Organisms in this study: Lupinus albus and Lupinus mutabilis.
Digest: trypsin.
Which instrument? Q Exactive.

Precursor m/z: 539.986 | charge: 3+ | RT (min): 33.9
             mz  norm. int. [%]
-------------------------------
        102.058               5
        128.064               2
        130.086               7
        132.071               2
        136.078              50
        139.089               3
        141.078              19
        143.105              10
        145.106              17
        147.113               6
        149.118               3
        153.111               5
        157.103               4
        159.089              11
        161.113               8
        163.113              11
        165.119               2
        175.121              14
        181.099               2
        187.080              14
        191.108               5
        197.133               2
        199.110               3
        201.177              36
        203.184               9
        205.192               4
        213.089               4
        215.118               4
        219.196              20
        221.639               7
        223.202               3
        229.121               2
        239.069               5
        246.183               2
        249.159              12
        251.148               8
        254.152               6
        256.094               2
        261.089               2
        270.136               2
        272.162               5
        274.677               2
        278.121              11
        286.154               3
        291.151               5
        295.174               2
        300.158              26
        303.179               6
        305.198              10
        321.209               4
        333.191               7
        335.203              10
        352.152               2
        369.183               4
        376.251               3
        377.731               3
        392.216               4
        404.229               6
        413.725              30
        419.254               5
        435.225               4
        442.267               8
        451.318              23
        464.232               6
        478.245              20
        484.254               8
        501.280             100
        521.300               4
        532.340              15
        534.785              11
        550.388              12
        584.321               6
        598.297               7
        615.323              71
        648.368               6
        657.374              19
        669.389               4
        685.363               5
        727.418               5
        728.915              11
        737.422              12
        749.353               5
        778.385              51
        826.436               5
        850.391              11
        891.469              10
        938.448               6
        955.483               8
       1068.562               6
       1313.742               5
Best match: [iTRAQ8plex]-SRYDEIVK[iTRAQ8plex] [probable, 95%]
PTMs: an iTRAQ 8-plex tag on the N-terminus and an iTRAQ 8-plex tag on K8
Calculated mass: 1616.9347 Da
Intensity explained: 19%
Bond coverage: 5 of 7
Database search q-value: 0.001
Order not shown by the fragments: S1-R2, Y3-D4
Ion assignments: 451.318 is y1, 550.388 is y2, 274.677 is b2++, 826.436 is b4, 413.725 is b4++, 955.483 is b5, 478.245 is b5++, 1068.562 is b6, 534.785 is b6++, 584.321 is b7++, 938.448 is b5-NH3, 136.078 is imm. Y